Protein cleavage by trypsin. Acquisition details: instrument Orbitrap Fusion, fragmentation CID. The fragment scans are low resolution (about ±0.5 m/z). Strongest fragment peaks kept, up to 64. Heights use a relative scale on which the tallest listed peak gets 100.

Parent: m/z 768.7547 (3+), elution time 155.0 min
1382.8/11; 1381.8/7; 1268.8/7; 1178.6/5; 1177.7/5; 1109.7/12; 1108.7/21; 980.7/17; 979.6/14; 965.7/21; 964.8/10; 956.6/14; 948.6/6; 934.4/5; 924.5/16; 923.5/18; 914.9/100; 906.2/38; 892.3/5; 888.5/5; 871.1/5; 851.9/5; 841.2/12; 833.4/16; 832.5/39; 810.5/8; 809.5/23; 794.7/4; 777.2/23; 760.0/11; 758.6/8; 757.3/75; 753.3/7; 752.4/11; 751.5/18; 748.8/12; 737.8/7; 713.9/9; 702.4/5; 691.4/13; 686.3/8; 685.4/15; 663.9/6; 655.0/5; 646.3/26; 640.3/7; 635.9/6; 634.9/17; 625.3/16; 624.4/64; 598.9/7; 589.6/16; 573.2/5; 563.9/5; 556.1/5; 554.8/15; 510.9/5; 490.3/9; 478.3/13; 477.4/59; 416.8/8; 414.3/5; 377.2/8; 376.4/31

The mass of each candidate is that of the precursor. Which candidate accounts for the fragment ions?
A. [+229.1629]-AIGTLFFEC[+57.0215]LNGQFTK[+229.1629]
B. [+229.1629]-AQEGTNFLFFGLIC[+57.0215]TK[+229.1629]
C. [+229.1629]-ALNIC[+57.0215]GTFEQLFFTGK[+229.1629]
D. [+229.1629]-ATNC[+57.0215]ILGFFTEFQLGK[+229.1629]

Answer A: [+229.1629]-AIGTLFFEC[+57.0215]LNGQFTK[+229.1629]. In terms of matched b and y ions, the counts are 14 for A, 5 for B, 5 for C and 3 for D.

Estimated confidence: 99%
Ions assigned: 376.4 (y_1 +K[+229.1629]) | 477.4 (y_2 +T) | 624.4 (y_3 +F) | 752.4 (y_4 +Q) | 809.5 (y_5 +G) | 923.5 (y_6 +N) | 598.9 (y_8^2 +C[+57.0215]L) | 414.3 (b_2 +[+229.1629]-AI) | 685.4 (b_5 +GTL) | 832.5 (b_6 +F) | 416.8 (b_6^2) | 979.6 (b_7 +F) | 490.3 (b_7^2) | 1108.7 (b_8 +E) | 554.8 (b_8^2) | 634.9 (b_9^2 +C[+57.0215]) | 1381.8 (b_10 +L) | 691.4 (b_10^2) | 748.8 (b_11^2 +N) | 777.2 (b_12^2 +G) | 841.2 (b_13^2 +Q) | 914.9 (b_14^2 +F) | 1178.6 (y_8-H2O) | 377.2 (y_1+i) | 478.3 (y_2+i) | 625.3 (y_3+i) | 686.3 (b_5+i) | 833.4 (b_6+i) | 1109.7 (b_8+i)